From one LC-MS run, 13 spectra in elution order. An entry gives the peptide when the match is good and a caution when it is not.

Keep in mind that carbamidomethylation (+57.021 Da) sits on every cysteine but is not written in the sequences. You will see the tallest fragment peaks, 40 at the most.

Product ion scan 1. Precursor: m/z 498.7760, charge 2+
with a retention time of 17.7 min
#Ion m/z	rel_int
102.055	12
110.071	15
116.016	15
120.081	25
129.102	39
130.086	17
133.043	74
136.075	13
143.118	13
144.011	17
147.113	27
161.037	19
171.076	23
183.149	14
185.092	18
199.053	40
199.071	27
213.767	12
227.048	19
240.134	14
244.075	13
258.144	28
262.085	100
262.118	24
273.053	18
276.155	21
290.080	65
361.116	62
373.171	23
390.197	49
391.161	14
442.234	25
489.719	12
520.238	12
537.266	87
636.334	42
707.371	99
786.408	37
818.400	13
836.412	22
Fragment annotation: 786.408 y7; 442.234 y8^2+; 183.149 a2; 102.055 E immonium
Suggested sequence: LPPAVSEQR
Probability correct: 50%
Likely co-fragmented peptide: CEAVFNEK [z=2] - 147.113 y1; 276.155 y2; 290.080 b2; 361.116 b3; 390.197 y3; 537.266 y4; 636.334 y5; 707.371 y6; 836.412 y7

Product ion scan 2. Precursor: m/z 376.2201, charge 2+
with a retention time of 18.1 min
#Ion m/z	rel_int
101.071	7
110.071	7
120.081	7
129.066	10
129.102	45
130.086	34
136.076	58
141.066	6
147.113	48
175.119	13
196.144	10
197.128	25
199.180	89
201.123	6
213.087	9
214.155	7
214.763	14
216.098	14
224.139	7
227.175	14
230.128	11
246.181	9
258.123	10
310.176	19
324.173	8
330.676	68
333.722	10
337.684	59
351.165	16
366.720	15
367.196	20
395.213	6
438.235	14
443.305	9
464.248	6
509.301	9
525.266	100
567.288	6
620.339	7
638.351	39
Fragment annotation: 147.113 y1; 310.176 y2; 367.196 y3; 438.235 y4; 525.266 y5; 638.351 y6; 227.175 b2; 129.102 y1-H2O; 130.086 y1-NH3; 620.339 y6-H2O; 199.180 a2; 101.071 internal-AG-CO; 129.066 internal-AG; 201.123 internal-LS; 216.098 internal-SAG; 136.076 Y immonium
Suggested sequence: LLSAGYK
Probability correct: 99%

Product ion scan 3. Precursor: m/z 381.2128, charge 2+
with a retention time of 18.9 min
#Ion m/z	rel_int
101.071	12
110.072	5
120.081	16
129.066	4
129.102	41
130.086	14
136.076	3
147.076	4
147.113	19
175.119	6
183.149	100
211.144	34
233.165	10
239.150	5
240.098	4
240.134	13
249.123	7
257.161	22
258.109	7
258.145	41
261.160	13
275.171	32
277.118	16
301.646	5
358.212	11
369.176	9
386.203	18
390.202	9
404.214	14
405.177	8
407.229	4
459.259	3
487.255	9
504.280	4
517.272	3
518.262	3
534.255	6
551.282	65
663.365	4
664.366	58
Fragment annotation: 147.113 y1; 275.171 y2; 404.214 y3; 358.212 b4; 487.255 b5; 129.102 y1-H2O; 130.086 y1-NH3; 257.161 y2-H2O; 258.145 y2-NH3; 386.203 y3-H2O; 459.259 a5; 101.071 Q immonium
Suggested sequence: KGTAEQK
Probability correct: 45%

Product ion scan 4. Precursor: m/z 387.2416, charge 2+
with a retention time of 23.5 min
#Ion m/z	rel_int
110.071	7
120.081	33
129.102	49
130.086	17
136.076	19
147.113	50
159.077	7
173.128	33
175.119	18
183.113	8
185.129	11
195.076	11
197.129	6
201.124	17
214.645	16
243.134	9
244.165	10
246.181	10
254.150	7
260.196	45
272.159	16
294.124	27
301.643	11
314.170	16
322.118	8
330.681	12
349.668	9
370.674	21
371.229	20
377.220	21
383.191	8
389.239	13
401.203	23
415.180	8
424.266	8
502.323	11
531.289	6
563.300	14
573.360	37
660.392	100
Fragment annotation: 147.113 y1; 260.196 y2; 389.239 y3; 502.323 y4; 573.360 y5; 660.392 y6; 201.124 b2; 272.159 b3; 129.102 y1-H2O; 130.086 y1-NH3; 371.229 y3-H2O; 183.113 b2-H2O; 254.150 b3-H2O; 173.128 a2; 244.165 a3; 159.077 internal-SA; 185.129 internal-AI; 243.134 internal-IE; 314.170 internal-AIE; 401.203 internal-SAIE
Suggested sequence: ISAIELK
Probability correct: 95%

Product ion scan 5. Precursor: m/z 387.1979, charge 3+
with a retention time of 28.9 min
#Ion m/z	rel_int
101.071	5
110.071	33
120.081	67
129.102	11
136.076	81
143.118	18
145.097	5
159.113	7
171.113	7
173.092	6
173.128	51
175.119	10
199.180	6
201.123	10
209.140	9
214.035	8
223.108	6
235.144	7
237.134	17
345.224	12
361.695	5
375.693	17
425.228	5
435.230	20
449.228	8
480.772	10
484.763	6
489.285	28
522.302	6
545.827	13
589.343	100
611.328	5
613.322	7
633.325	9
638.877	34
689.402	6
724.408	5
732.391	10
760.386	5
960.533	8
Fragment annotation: nothing assigned
Suggested sequence: no peptide assigned

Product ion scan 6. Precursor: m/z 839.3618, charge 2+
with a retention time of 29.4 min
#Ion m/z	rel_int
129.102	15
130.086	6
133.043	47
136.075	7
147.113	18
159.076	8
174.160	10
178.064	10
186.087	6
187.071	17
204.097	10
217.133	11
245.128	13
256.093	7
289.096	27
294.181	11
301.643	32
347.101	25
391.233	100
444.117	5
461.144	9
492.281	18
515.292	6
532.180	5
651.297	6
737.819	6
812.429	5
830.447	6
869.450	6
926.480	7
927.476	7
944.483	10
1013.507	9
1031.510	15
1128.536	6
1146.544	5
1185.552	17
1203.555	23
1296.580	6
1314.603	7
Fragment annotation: nothing assigned
Suggested sequence: no confident match

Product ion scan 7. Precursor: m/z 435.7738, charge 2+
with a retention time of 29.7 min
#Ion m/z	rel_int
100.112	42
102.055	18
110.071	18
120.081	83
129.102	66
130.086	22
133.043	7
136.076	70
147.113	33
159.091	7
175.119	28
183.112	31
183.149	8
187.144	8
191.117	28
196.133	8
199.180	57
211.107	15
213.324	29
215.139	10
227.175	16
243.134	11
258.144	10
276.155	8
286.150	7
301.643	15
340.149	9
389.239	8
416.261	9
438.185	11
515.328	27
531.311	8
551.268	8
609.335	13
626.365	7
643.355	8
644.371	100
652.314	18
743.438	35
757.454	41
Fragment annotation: 175.119 y1; 416.261 y3; 515.328 y4; 644.371 y5; 757.454 y6; 227.175 b2; 286.150 y2-NH3; 626.365 y5-H2O; 199.180 a2; 102.055 E immonium
Suggested sequence: ILEVLQR
Probability correct: 90%

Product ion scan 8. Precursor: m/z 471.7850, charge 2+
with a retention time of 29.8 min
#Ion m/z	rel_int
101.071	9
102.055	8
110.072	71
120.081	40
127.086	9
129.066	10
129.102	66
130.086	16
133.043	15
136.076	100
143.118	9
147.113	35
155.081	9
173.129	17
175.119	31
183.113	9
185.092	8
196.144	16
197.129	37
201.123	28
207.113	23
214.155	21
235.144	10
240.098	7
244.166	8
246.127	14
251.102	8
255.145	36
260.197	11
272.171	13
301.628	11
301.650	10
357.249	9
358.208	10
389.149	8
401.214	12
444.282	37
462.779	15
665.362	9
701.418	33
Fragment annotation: 147.113 y1; 260.197 y2; 444.282 y4; 701.418 y7; 129.102 y1-H2O; 130.086 y1-NH3; 665.362 b7-H2O; 101.071 a1; 214.155 a2; 462.779 parent-H2O^2+
Suggested sequence: QIGSLPSLK
Probability correct: 85%

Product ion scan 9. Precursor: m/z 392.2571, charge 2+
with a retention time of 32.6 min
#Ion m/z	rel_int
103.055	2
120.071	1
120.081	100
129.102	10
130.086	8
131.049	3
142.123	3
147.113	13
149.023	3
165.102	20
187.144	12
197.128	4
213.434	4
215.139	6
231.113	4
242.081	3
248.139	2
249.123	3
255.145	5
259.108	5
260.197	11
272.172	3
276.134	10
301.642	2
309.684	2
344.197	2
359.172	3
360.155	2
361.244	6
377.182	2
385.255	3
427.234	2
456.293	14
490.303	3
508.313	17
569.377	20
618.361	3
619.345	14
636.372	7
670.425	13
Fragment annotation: 272.172 y2; 385.255 y3; 456.293 y4; 569.377 y5; 670.425 y6; 215.139 b2; 255.145 y2-NH3; 197.128 b2-H2O; 187.144 a2
Suggested sequence: ITLALPR
Probability correct: 95%

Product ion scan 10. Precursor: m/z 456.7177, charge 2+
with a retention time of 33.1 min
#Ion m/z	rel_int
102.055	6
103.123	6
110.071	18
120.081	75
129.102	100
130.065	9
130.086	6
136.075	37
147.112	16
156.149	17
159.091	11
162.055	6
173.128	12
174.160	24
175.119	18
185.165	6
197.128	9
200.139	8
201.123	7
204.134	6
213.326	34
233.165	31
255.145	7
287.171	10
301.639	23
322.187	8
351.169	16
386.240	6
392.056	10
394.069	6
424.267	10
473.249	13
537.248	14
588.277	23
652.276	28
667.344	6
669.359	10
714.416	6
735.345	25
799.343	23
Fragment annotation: 147.112 y1; 204.134 y2; 351.169 y3; 537.248 y4; 652.276 y5; 799.343 y6; 129.102 y1-H2O; 130.086 y1-NH3; 287.171 y3-CH4SO; 473.249 y4-CH4SO; 588.277 y5-CH4SO; 735.345 y6-CH4SO; 233.165 a2; 120.081 F immonium; 159.091 W immonium
Suggested sequence: IFDWM(+15.99)GK
Probability correct: 98%

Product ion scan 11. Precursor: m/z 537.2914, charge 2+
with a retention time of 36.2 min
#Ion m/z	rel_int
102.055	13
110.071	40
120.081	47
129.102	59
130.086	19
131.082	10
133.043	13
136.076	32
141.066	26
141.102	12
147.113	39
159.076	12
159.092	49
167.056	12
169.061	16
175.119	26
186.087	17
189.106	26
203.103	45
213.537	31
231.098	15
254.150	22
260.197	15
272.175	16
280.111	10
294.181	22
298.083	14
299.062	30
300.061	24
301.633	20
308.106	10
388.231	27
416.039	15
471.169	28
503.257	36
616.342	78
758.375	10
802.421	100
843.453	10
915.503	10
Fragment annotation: 175.119 y1; 388.231 y3; 503.257 y4; 616.342 y5; 802.421 y6; 915.503 y7; 159.076 b2; 141.066 b2-H2O; 254.150 b3-H2O; 131.082 a2; 159.092 W immonium
Suggested sequence: GTIWLDNVR
Probability correct: 98%

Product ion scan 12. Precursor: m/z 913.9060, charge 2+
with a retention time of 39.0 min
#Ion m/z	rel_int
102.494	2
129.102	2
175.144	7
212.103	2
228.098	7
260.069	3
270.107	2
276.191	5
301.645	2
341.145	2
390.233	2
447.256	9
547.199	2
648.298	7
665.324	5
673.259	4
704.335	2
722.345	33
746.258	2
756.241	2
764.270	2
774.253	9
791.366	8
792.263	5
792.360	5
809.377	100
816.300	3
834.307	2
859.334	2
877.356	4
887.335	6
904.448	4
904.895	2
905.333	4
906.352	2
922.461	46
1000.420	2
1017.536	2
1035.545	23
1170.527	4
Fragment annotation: nothing assigned
Suggested sequence: no confident match

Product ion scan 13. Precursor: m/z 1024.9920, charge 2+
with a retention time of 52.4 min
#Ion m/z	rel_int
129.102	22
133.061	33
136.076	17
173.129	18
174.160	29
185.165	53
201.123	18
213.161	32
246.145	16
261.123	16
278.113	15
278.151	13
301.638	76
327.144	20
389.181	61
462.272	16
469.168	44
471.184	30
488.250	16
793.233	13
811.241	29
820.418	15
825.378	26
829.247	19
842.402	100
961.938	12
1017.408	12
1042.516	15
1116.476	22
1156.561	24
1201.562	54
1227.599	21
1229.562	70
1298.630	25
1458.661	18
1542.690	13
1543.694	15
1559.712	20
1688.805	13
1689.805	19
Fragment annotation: nothing assigned
Suggested sequence: unknown

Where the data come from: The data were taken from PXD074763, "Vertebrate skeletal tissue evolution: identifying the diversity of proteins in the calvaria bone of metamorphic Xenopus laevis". The material is from Xenopus laevis. Experimental condition: material: calvaria bone (frontoparietal); time: stage NF60 (metamorphic tadpole). The protease used was trypsin. Instrument used: Q Exactive HF-X. Fragmentation used: HCD.